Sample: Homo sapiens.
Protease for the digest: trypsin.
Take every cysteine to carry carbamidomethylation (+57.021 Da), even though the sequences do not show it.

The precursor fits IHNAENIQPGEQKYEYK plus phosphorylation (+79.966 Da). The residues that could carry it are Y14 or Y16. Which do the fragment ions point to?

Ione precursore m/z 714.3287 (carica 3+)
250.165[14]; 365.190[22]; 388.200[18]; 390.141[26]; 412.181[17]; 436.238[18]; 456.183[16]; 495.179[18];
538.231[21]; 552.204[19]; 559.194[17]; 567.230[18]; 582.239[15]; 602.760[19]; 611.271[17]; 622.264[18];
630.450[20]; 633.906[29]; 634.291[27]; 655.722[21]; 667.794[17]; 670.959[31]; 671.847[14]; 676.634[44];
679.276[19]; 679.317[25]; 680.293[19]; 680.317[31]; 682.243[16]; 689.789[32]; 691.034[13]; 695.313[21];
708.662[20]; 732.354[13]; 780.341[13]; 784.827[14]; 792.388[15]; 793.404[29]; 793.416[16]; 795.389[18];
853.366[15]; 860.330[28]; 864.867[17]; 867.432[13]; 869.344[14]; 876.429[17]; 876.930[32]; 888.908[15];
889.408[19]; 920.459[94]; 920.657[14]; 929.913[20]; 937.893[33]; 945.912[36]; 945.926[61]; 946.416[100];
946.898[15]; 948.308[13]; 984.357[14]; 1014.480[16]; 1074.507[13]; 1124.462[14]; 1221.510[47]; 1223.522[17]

The peptide is IHNAENIQPGEQKYEY(ph)K, with the modification on Y16. ion(s): y2 at 390.141 and b15^2+ at 876.429 | fits: Y16 | does not fit: Y14.

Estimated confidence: 95%
Next best: IHNAENIQPGEQKY(ph)EYK 5%
Peak labels, taking the likeliest candidate: y2 (390.141), y4 (682.243), y8 (1124.462), y9 (1221.510), y9^2+ (611.271), y13^2+ (853.366), y14^2+ (888.908), y15^2+ (945.912), y16^3+ (676.634), b3 (365.190), b4 (436.238), b6 (679.317), b7 (792.388), b8 (920.459), b15^2+ (876.429), y9-NH3^2+ (602.760), y12-NH3^2+ (780.341), b15-H2O^2+ (867.432), p-NH3^3+ (708.662), int. QPGE (412.181), b15^2+ isotope (876.930), y14^2+ isotope (889.408)